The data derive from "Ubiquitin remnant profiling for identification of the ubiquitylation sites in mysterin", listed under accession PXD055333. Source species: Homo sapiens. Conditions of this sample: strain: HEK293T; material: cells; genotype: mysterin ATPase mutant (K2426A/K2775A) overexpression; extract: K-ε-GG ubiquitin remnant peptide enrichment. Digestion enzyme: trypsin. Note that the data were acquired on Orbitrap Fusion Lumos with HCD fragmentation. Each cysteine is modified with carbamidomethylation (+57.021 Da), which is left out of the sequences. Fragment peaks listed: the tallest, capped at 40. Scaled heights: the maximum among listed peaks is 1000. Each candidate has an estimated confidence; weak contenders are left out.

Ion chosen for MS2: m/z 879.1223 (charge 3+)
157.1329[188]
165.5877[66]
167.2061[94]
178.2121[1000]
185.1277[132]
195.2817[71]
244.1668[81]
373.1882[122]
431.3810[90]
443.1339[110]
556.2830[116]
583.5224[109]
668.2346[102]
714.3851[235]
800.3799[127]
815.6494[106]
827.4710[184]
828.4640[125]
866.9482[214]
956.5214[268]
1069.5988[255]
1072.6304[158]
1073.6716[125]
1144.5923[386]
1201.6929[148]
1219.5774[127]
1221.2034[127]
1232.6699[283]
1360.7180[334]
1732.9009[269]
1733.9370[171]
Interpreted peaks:
- y2 +PK, 244.1668
- y5 +NK[GG]N, 714.3851
- y6 +I, 827.4710
- y7 +E, 956.5214
- y8 +L, 1069.5988
- y9 +Y, 1232.6699
- y11 +GA, 1360.7180
- y14 +PFQ, 1732.9009
- y14++, 866.9482
- y20++, 1144.5923
- b2 +AL, 185.1277
- a2, 157.1329
- int. QPF, 373.1882
Best candidate: ALYPSSVGQPFQGAYLEINK[GG]NPK
Certainty: 90%
Formula: C120H183N31O36 | Error: +0.3 ppm | Matched intensity: 50% | Bond coverage: 10 of 22 | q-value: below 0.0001 | From protein: Unconventional myosin-Ib (MYO1B, O43795) | Species: Homo sapiens | Precursor neutral mass: 2634.345 Da